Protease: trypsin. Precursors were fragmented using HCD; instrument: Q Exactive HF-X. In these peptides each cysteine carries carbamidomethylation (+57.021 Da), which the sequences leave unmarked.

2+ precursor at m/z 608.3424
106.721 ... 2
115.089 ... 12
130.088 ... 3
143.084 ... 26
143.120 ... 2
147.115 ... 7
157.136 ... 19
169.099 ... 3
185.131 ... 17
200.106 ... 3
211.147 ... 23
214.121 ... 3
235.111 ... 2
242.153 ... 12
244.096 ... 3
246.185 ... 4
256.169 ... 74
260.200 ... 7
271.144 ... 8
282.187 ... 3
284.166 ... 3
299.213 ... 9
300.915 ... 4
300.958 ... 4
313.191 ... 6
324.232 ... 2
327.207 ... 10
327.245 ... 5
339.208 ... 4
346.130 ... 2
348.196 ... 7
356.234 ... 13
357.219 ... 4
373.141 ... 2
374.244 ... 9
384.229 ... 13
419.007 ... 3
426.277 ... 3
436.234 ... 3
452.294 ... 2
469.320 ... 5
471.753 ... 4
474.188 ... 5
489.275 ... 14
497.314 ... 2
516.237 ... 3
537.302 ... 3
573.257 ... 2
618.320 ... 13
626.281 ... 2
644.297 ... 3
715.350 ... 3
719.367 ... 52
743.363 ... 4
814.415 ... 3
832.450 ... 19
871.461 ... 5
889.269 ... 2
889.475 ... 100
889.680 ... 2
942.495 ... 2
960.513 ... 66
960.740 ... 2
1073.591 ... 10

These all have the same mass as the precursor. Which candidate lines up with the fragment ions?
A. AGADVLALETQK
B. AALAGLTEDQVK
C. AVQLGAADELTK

AALAGLTEDQVK (B).

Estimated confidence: 99%
Peak labels: y1 = 147.115, y2 = 246.185, y3 = 374.244, y4 = 489.275, y5 = 618.320, y6 = 719.367, y7 = 832.450, y8 = 889.475, y9 = 960.513, y10 = 1073.591, y10^2+ = 537.302, b2 = 143.084, b3 = 256.169, b4 = 327.207, b5 = 384.229, b6 = 497.314, y1-NH3 = 130.088, y3-H2O = 356.234, y3-NH3 = 357.219, y8-H2O = 871.461, y8-H2O^2+ = 436.234, y9-H2O = 942.495, y9-H2O^2+ = 471.753, a2 = 115.089, a4 = 299.213, a6 = 469.320, internal AL-CO = 157.136, internal AL = 185.131, internal LAG = 242.153, internal DQ = 244.096, internal ALAG = 313.191, internal TED = 346.130, internal EDQ = 373.141, internal TEDQ = 474.188